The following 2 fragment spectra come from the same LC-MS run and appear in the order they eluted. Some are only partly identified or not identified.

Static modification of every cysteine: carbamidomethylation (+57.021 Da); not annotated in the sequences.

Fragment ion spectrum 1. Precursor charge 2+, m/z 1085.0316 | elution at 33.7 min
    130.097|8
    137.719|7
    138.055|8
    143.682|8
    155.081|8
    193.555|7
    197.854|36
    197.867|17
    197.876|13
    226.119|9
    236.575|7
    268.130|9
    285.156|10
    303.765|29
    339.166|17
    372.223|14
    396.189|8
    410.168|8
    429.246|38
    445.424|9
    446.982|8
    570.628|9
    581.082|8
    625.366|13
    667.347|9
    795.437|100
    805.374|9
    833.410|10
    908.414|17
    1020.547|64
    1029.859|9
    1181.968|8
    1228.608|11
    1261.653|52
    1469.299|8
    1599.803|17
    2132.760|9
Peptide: unassigned

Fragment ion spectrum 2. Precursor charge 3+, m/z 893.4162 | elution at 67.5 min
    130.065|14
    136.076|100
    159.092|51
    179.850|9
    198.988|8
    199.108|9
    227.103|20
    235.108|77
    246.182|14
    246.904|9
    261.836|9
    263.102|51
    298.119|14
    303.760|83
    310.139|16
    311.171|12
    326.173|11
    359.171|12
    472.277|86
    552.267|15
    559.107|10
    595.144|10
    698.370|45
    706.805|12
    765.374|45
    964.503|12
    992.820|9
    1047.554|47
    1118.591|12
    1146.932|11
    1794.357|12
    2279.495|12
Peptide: no confident match

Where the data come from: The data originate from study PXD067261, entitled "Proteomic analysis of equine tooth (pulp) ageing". The material is from Equus caballus. Label-free proteomics of horse cheek tooth dental pulp to characterise protein changes with ageing and dental disease. Teeth came from mature adult, old healthy and diseased (apical infection) horses, with old healthy teeth as age-matched controls for disease. Recorded for this sample: material: dental pulp of cheek tooth; extract: guanidine hydrochloride extract. Peptides were generated by digestion with trypsin. The experiment used Q Exactive HF as its mass spectrometer.